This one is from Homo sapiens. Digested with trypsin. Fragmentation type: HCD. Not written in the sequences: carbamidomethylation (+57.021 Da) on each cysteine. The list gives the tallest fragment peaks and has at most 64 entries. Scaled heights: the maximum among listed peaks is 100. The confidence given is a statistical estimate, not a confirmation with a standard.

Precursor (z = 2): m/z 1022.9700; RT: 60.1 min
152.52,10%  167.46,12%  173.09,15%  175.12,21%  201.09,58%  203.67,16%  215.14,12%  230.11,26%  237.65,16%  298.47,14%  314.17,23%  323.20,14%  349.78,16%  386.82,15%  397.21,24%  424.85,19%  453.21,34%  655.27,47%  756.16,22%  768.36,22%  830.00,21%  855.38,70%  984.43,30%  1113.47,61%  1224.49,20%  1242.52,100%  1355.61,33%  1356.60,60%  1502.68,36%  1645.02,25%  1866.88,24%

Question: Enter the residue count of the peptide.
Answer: It contains 17 residues.

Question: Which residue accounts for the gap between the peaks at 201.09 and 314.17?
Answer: The gap is 113.08, which matches leucine or isoleucine (L/I), residue mass 113.08.

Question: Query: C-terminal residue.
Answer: Arginine (R)

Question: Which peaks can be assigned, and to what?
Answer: 175.12 = y1 +R; 453.21 = y3 +YD; 655.27 = y5 +SD; 768.36 = y6 +L; 855.38 = y7 +S; 984.43 = y8 +E; 1113.47 = y9 +E; 1242.52 = y10 +E; 1355.61 = y11 +I; 1502.68 = y12 +F; 201.09 = b2 +EA; 314.17 = b3 +L; 1224.49 = y10-H2O; 397.21 = b4-H2O; 173.09 = a2; 215.14 = LT internal; 230.11 = TQ internal

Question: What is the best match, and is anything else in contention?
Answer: EALTQFIEEESLSDYDR
Probability: 99%

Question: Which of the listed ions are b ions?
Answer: b2 and b3.

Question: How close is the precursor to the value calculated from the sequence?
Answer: The expected m/z is 1022.9709, making the error -0.9 ppm.